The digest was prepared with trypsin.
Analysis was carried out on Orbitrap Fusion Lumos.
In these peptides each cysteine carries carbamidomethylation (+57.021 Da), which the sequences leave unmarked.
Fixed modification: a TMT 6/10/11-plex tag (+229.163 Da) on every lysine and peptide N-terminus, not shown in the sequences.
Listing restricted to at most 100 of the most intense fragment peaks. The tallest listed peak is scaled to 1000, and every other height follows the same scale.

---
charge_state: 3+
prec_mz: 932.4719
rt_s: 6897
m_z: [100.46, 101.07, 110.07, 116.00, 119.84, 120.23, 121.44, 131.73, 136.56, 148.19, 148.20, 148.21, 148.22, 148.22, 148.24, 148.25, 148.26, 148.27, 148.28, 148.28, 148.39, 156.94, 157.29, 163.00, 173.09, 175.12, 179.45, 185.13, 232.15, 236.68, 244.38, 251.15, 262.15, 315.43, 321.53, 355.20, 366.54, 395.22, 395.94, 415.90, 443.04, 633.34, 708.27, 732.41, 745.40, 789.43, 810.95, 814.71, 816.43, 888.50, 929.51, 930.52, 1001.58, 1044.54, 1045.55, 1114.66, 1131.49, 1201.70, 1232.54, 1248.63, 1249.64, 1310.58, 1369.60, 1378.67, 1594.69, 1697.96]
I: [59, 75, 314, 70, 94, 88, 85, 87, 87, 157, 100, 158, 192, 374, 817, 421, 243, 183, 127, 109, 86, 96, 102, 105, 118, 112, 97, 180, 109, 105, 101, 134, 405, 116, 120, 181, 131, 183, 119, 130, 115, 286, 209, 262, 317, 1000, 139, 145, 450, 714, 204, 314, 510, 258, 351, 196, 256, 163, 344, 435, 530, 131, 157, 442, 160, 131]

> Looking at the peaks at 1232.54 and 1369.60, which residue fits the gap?
The separation is 137.06, consistent with histidine (H) at residue mass 137.06.

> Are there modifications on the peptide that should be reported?
No, none.

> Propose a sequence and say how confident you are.
1. SGSTAVGVLISPQHTYFINCGDSR (firm, 99%)

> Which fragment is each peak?
ion	m/z
Imm-Q	101.07
Imm-H	110.07
y1	175.12
y2	262.15
b5	633.34
y6	708.27
b6	732.41
b7	789.43
b8	888.50
b9	1001.58
b10	1114.66
y9	1131.49
b11	1201.70
y10	1232.54
y11	1369.60
y13	1594.69

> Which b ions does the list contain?
b5, b6, b7, b8, b9, b10 and b11.

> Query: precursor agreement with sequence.
The theoretical value, m/z 932.4710, yields a relative error of +1.0 ppm.